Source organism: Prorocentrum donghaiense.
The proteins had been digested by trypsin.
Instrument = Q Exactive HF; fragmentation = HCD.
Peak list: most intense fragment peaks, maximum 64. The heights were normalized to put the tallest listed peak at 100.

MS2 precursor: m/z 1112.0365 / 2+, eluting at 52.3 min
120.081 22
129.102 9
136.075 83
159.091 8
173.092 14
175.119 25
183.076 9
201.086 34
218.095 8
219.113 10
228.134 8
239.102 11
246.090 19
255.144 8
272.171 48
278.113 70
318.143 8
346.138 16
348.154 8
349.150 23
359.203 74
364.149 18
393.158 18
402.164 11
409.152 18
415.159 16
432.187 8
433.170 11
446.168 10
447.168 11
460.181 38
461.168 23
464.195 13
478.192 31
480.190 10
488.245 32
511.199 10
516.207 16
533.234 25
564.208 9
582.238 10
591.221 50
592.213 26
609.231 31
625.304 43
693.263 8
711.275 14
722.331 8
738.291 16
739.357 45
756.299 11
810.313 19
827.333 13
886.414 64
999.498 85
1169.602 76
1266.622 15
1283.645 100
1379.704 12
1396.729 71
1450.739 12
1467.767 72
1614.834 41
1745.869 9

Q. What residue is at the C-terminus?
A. Arginine [R].

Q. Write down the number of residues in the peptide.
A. 19 residues in total.

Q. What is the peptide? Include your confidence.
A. EAYNMFALNGILFNHESPR, confident, 99%

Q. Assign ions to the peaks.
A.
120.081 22 imm(F)
129.102 9 ?
136.075 83 imm(Y)
159.091 8 ?
173.092 14 a2
175.119 25 y1
183.076 9 b2-H2O
201.086 34 b2
218.095 8 internal NM-CO
219.113 10 internal FA
228.134 8 internal LN
239.102 11 ?
246.090 19 internal NM
255.144 8 y2-NH3
272.171 48 y2
278.113 70 internal YN
318.143 8 ?
346.138 16 b3-H2O
348.154 8 ?
349.150 23 internal AYN
359.203 74 y3
364.149 18 b3
393.158 18 internal NMF
402.164 11 ?
409.152 18 internal YNM
415.159 16 ?
432.187 8 ?
433.170 11 ?
446.168 10 ?
447.168 11 ?
460.181 38 b4-H2O
461.168 23 b4-NH3
464.195 13 internal NMFA
478.192 31 b4
480.190 10 internal AYNM
488.245 32 y4
511.199 10 ?
516.207 16 ?
533.234 25 ?
564.208 9 ?
582.238 10 ?
591.221 50 b5-H2O
592.213 26 ?
609.231 31 b5
625.304 43 y5
693.263 8 ?
711.275 14 ?
722.331 8 ?
738.291 16 b6-H2O
739.357 45 ?
756.299 11 b6
810.313 19 b7-NH3
827.333 13 b7
886.414 64 y7
999.498 85 y8
1169.602 76 y10
1266.622 15 y11-NH3
1283.645 100 y11
1379.704 12 y12-NH3
1396.729 71 y12
1450.739 12 y13-NH3
1467.767 72 y13
1614.834 41 y14
1745.869 9 y15

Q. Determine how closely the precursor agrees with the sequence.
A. The error is +0.3 ppm relative to the theoretical m/z of 1112.0362.

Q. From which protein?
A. GDP-mannose 4,6-dehydratase (PCOR1329_LOCUS54710, A0ABN9V5D7, Prorocentrum cordatum), residues 166 to 184.

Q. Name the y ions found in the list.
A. y1, y2, y3, y4, y5, y7, y8, y10, y11, y12, y13, y14 and y15.